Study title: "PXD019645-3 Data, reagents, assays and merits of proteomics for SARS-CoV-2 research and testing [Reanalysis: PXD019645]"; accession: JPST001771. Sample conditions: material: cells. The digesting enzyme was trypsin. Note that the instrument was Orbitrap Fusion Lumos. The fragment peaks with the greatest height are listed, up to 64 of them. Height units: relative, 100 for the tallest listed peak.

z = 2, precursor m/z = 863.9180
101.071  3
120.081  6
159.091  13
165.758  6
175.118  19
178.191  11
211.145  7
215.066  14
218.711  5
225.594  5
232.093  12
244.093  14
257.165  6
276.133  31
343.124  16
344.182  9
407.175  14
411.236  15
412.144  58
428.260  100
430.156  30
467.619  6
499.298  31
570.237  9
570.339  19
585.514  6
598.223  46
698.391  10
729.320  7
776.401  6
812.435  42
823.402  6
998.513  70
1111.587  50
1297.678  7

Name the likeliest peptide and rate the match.
[Acetyl]-GDQSWLWNQAAPGVR
Confidence: secure

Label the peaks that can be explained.
101.071 → imm(Q)
159.091 → imm(W)
175.118 → y1
215.066 → b2
244.093 → int DQ
343.124 → b3
411.236 → y4-NH3
412.144 → b4-H2O
428.260 → y4
430.156 → b4
499.298 → y5
570.339 → y6
598.223 → b5-H2O
698.391 → y7
729.320 → b6
812.435 → y8
998.513 → y9
1297.678 → y11

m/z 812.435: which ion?
Ion: y8. m/z: 812.435. Corresponds to the last 8 residues (NQAAPGVR), charge 1+.

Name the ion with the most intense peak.
m/z 428.260 is assigned as y4, that is, the last 4 residues (PGVR), charge 1+.

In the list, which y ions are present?
y1, y4, y5, y6, y7, y8, y9 and y11.